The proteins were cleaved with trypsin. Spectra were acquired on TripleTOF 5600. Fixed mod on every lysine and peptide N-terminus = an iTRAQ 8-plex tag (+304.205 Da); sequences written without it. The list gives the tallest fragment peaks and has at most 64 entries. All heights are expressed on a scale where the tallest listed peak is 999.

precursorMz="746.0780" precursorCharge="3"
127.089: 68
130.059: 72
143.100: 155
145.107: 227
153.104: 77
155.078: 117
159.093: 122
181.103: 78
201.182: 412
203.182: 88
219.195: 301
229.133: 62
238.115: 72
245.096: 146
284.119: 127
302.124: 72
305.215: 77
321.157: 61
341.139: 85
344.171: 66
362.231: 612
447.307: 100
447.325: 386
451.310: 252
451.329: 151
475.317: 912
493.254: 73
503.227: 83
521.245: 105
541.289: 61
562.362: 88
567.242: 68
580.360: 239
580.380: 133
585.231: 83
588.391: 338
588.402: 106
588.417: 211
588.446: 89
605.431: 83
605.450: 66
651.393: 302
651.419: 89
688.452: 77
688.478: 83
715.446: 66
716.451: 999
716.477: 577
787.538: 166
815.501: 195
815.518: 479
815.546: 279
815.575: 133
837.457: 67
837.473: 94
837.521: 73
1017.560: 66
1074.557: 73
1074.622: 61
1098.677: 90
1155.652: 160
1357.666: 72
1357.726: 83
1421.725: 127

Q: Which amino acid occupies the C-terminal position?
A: Lysine, written K.

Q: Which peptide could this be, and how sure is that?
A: GLLQVPGEGPM[Oxidation]WAEK
Posterior probability: 98%
Not ruled out: -

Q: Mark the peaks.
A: 451.310 y1, 580.360 y2, 651.393 y3, 837.473 y4, 541.289 y6^2+, 1421.725 y10, 362.231 b1, 475.317 b2, 588.402 b3, 716.451 b4, 815.518 b5, 1098.677 b8, 1155.652 b9, 562.362 y2-H2O, 1017.560 y6-CH4SO, 447.325 a2, 787.538 a5, 127.089 int PG-CO, 155.078 int PG, 245.096 int PM[Oxidation], 284.119 int PGE, 341.139 int PGEG, 585.231 int PGEGPM[Oxidation], 159.093 Imm-W, 305.215 intact tag